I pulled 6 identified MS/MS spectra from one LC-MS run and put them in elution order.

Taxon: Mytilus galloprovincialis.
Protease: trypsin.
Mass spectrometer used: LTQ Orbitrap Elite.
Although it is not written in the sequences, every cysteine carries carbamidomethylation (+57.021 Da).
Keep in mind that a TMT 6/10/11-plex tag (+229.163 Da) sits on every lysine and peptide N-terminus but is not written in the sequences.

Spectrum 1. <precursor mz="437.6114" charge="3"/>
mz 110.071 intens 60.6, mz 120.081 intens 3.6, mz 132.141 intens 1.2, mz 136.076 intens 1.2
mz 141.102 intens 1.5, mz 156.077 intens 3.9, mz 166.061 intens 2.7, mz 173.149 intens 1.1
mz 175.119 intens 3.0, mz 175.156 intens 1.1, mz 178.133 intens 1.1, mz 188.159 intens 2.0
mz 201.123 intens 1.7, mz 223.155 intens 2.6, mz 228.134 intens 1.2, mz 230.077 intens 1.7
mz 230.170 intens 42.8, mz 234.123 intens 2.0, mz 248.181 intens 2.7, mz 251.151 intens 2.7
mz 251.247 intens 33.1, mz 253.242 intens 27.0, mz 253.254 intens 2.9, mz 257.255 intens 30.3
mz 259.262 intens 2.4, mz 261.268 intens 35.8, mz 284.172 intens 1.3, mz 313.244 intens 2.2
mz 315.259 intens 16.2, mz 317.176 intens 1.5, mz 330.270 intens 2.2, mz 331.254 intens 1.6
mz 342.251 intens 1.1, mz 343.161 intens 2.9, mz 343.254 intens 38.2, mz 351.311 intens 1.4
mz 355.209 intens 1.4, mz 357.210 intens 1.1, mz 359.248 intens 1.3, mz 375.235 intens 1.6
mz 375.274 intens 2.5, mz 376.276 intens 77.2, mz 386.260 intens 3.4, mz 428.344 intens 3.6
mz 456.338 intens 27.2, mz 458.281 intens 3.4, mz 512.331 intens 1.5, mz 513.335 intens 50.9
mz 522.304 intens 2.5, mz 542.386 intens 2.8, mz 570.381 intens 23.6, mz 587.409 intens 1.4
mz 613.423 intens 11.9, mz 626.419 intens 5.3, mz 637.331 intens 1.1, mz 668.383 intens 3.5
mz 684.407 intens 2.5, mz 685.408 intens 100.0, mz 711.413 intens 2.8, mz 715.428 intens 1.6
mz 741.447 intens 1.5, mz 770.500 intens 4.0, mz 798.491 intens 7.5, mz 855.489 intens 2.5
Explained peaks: 110.07 [Imm-H], 223.16 [internal LH-CO], 228.13 [internal IN], 230.08 [internal ND], 230.17 [intact tag], 251.15 [internal LH], 315.26 [a1], 343.16 [internal IND], 343.25 [b1], 359.25 [y1-NH3], 376.28 [y1], 428.34 [a2], 456.34 [b2], 513.34 [y2], 542.39 [a3], 570.38 [b3], 626.42 [y3], 668.38 [b4-NH3], 685.41 [b4], 741.45 [y4], 770.50 [a5], 798.49 [b5], 855.49 [y5]
Top candidate: IINDLHK - 98%
Calculated monoisotopic mass: 1309.8124 Da | Neutral mass: 1309.812 Da

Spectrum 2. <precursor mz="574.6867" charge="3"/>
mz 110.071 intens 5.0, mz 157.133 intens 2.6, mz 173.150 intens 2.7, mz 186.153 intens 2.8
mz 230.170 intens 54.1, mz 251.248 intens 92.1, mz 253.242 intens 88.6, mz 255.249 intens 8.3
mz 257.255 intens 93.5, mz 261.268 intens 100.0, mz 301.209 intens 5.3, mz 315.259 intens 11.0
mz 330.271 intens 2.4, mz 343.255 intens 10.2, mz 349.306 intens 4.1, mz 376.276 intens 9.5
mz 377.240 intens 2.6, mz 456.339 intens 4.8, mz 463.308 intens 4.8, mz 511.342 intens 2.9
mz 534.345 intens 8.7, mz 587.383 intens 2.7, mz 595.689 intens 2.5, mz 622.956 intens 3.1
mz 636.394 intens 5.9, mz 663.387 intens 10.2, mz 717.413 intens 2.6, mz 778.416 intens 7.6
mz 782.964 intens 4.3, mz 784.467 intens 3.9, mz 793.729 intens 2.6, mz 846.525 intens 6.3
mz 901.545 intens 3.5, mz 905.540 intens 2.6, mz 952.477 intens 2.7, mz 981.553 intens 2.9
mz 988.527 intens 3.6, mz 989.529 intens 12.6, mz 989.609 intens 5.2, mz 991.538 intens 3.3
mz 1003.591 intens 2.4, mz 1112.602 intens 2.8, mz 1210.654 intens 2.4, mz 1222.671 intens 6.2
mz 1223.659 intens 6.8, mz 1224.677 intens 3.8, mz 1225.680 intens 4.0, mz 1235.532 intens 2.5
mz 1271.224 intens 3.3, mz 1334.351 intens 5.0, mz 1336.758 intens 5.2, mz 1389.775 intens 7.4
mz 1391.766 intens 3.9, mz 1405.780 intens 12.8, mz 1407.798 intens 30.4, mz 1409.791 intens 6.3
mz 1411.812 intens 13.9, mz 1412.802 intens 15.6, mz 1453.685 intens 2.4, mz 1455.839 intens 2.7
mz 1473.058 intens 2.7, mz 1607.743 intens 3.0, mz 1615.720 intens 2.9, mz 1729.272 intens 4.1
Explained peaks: 230.17 [intact tag], 315.26 [a1], 343.26 [b1], 376.28 [y1], 456.34 [b2], 463.31 [y2], 534.35 [y3], 587.38 [b3], 663.39 [y4], 778.42 [y5]
Top candidate: ILMKDEASK - 90%
Calculated monoisotopic mass: 1721.0366 Da | Neutral mass: 1721.038 Da

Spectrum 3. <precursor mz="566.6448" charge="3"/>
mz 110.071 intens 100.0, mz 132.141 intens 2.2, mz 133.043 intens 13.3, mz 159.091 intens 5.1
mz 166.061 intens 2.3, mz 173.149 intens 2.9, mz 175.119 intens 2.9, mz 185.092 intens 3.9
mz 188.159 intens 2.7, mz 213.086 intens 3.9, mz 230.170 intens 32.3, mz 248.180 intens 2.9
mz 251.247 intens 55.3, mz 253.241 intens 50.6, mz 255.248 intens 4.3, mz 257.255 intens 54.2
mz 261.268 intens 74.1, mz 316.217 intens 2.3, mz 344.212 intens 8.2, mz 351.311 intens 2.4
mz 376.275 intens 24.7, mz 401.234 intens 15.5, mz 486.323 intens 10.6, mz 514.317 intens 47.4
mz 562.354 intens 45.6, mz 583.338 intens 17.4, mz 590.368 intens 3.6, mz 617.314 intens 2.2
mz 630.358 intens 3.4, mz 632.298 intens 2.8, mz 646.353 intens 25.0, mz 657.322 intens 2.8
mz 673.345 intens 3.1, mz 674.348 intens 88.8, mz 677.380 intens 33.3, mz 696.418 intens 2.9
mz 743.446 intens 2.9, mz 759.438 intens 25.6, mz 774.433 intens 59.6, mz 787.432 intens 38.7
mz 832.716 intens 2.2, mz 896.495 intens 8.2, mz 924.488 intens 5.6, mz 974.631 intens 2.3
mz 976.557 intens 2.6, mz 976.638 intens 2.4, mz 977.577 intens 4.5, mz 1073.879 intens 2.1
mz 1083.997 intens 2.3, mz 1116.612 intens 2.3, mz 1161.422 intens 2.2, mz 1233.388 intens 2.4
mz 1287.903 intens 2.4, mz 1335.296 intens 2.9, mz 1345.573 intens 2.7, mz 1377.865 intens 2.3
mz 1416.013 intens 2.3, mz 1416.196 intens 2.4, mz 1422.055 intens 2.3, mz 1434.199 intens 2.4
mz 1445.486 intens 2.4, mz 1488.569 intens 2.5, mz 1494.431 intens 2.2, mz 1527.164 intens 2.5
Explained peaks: 110.07 [Imm-H], 133.04 [Imm-C(cam)], 159.09 [Imm-W], 185.09 [internal PD-CO], 213.09 [internal PD], 230.17 [intact tag], 316.22 [a1], 344.21 [b1], 376.28 [y1], 401.23 [b2], 486.32 [a3], 514.32 [b3], 562.35 [y2], 646.35 [a4], 657.32 [b4-NH3], 674.35 [b4], 677.38 [y3], 759.44 [a5], 774.43 [y4], 787.43 [b5], 896.50 [a6], 924.49 [b6]
Top candidate: NGICLHPDWK - 99%
Calculated monoisotopic mass: 1696.9125 Da | Neutral mass: 1696.913 Da

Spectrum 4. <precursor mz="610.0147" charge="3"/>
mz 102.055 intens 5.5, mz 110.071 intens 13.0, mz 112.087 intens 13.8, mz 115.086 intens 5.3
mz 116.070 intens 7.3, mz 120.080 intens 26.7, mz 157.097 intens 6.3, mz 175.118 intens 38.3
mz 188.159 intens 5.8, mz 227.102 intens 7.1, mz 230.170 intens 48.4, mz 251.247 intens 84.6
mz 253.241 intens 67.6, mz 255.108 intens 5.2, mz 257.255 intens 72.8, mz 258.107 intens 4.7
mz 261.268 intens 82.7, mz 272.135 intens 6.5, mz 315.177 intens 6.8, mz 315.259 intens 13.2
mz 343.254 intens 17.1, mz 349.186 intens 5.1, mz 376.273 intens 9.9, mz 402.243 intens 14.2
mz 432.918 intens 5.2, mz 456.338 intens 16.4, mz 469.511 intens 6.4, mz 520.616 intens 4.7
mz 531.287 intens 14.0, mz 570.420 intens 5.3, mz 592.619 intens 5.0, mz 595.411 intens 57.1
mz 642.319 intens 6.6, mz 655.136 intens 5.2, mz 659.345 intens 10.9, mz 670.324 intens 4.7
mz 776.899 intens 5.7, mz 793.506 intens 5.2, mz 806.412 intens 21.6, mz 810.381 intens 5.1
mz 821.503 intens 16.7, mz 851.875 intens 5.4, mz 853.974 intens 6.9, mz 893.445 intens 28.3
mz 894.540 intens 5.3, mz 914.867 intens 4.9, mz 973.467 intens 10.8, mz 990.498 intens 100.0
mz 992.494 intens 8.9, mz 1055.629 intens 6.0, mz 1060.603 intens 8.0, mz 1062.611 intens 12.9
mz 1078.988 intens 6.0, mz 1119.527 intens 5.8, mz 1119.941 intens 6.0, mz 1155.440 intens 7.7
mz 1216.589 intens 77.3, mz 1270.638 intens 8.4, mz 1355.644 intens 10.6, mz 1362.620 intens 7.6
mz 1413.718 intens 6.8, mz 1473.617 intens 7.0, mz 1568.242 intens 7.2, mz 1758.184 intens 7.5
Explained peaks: 102.06 [Imm-E], 112.09 [Imm-R-NH3], 120.08 [Imm-F], 175.12 [y1], 227.10 [internal PE], 230.17 [intact tag], 258.11 [internal QE], 272.14 [y2-NH3], 315.26 [a1], 343.25 [b1], 402.24 [y3], 456.34 [b2], 531.29 [y4], 595.41 [b3-NH3], 642.32 [y5-NH3], 659.35 [y5], 806.41 [y6], 821.50 [b5-NH3], 893.45 [y7], 973.47 [y8-NH3], 990.50 [y8], 1216.59 [y10]
Top candidate: LLRPEPSFQELNR - 99%
Calculated monoisotopic mass: 1827.0206 Da | Neutral mass: 1827.022 Da

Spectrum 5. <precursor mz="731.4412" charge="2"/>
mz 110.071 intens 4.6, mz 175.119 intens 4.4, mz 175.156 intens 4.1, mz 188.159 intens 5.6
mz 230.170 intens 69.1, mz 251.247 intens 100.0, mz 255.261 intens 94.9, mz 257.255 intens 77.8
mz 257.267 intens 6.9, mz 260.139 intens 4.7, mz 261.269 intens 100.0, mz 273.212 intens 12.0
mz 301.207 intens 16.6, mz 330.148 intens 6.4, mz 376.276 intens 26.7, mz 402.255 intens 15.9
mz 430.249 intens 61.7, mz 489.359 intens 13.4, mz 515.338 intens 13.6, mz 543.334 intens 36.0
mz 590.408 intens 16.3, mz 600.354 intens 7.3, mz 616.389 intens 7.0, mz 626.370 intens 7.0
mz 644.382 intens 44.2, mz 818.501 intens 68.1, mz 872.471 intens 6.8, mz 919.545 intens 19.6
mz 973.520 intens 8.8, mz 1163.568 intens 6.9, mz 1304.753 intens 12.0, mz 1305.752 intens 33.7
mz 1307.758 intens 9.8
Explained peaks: 230.17 [intact tag], 273.21 [a1], 301.21 [b1], 330.15 [internal TPM], 376.28 [y1], 402.26 [a2], 430.25 [b2], 489.36 [y2], 515.34 [a3], 543.33 [b3], 590.41 [y3], 616.39 [a4], 626.37 [b4-H2O], 644.38 [b4], 818.50 [y5], 872.47 [b6], 919.55 [y6], 973.52 [b7]
Top candidate: AEITPMTLK - 99%
Calculated monoisotopic mass: 1460.8678 Da | Neutral mass: 1460.868 Da

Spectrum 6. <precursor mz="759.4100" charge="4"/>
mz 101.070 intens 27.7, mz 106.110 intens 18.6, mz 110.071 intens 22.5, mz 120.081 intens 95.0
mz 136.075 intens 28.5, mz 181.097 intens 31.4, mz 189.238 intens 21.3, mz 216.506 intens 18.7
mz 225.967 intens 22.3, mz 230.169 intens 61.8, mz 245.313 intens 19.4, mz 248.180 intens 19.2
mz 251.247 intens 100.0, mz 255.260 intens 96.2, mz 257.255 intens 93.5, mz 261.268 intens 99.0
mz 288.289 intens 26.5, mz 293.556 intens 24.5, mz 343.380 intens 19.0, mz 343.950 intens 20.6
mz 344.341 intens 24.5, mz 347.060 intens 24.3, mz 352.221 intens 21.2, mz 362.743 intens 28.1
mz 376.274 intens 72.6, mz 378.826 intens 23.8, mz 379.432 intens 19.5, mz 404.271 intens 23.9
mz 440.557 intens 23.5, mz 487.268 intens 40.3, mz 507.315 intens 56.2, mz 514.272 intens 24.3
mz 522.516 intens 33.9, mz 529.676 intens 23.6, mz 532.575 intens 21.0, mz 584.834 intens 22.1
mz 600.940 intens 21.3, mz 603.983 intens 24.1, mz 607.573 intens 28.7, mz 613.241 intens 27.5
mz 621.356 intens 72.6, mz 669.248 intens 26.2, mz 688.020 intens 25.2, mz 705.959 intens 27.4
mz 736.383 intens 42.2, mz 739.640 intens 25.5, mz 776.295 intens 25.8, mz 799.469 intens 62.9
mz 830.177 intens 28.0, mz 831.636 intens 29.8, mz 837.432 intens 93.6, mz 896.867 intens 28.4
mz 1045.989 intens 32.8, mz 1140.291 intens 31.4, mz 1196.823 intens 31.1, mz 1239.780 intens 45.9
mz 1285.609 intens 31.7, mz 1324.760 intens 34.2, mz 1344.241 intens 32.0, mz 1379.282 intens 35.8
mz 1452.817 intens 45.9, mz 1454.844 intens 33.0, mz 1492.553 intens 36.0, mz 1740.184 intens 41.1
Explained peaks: 101.07 [Imm-Q], 120.08 [Imm-F], 136.08 [Imm-Y], 230.17 [intact tag], 376.27 [y1], 487.27 [b3], 507.32 [y2], 621.36 [y3], 736.38 [y4], 837.43 [y5], 1324.76 [b8], 1452.82 [b9]
Top candidate: AADKGYFIQPTVFSDVTDNMK - 90%
Calculated monoisotopic mass: 3033.6090 Da | Neutral mass: 3033.611 Da